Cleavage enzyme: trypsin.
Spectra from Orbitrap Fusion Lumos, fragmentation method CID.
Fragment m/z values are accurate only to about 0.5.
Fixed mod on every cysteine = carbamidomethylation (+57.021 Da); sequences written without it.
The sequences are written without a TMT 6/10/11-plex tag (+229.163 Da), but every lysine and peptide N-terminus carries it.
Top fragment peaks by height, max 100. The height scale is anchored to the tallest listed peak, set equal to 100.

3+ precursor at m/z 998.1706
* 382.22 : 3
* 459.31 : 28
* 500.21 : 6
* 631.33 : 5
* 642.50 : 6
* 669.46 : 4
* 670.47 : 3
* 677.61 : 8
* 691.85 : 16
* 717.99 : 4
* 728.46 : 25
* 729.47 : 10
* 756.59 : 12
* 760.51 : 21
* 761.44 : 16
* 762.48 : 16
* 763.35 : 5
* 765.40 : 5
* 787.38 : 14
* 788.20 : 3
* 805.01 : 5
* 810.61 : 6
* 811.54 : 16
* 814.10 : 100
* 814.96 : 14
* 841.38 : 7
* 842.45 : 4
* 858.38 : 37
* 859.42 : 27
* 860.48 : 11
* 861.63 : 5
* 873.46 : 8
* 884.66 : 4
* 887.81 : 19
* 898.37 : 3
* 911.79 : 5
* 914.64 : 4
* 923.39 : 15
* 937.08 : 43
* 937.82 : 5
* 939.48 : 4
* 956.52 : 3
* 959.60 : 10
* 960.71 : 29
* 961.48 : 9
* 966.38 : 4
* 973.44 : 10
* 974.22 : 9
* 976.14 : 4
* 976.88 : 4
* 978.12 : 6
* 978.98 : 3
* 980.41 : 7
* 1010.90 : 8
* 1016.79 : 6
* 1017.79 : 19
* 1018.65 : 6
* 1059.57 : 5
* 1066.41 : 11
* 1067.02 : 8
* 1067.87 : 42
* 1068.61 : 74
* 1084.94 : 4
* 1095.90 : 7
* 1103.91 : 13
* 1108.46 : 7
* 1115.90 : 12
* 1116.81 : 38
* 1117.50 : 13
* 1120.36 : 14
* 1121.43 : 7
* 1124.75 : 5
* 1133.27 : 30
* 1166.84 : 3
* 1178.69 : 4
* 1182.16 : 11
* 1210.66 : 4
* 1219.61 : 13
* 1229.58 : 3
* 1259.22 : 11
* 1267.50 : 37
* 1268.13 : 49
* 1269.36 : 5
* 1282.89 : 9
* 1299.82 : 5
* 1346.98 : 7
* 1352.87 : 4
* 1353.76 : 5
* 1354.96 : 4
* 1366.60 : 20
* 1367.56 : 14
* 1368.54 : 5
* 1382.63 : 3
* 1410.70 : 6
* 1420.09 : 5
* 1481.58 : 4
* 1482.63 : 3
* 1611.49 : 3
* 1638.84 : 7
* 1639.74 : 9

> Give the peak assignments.
  459.31 y4
  631.33 y6
  691.85 b11^2
  728.46 b5
  729.47 b5 M+1
  756.59 b12^2
  787.38 y8
  788.20 y8 M+1
  814.10 b13^2
  841.38 y9-17
  842.45 y9-17 M+1
  858.38 y9
  884.66 b6
  887.81 b14^2
  937.08 b15^2
  973.44 y10
  1067.87 b17^2
  1103.91 b18^2
  1120.36 y11
  1121.43 y11 M+1
  1133.27 y21^2
  1219.61 y12
  1267.50 b22^2
  1282.89 y24^2
  1352.87 b24^2
  1366.60 y13
  1367.56 y13 M+1
  1382.63 b11
  1481.58 y14
  1482.63 y14 M+1

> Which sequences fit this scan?
AQALDRDGNLVEDFVFDAGVGDIGNR (0.99)

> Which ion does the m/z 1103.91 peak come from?
m/z 1103.91 represents b18^2, namely the first 18 residues (AQALDRDGNLVEDFVFDA), charge 2+.